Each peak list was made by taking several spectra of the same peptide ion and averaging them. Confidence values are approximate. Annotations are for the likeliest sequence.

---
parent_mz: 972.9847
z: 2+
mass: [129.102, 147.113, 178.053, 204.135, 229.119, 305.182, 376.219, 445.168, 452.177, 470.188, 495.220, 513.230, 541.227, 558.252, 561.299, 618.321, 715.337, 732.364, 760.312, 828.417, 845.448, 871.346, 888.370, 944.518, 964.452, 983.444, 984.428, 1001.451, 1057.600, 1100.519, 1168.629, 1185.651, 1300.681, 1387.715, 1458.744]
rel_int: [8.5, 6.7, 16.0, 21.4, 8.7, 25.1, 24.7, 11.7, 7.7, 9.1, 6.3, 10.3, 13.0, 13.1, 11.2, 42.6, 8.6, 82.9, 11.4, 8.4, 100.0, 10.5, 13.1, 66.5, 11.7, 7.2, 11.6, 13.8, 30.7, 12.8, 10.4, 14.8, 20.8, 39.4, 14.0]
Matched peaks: 147.113 (y1); 204.135 (y2); 305.182 (y3); 376.219 (y4); 561.299 (y6); 618.321 (y7); 732.364 (y8); 845.448 (y9); 944.518 (y10); 1057.600 (y11); 1185.651 (y12); 1300.681 (y13); 1387.715 (y14); 1458.744 (y15); 229.119 (b2); 558.252 (b6); 760.312 (b8); 888.370 (b9); 1001.451 (b10); 1100.519 (b11); 129.102 (y1-H2O); 715.337 (y8-NH3); 828.417 (y9-NH3); 1168.629 (y12-NH3); 470.188 (b5-NH3); 541.227 (b6-NH3); 871.346 (b9-NH3); 983.444 (b10-H2O); 984.428 (b10-NH3)
Peptide candidates:
1) LDGSNASDQLVINGGQATGK (prob. 99%)
Molecular formula: C79H133N25O32 | Theoretical neutral mass: 1943.9548 Da | Share of listed intensity explained: 91%

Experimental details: The biological source of the sample is Escherichia coli. Precursors were fragmented using HCD.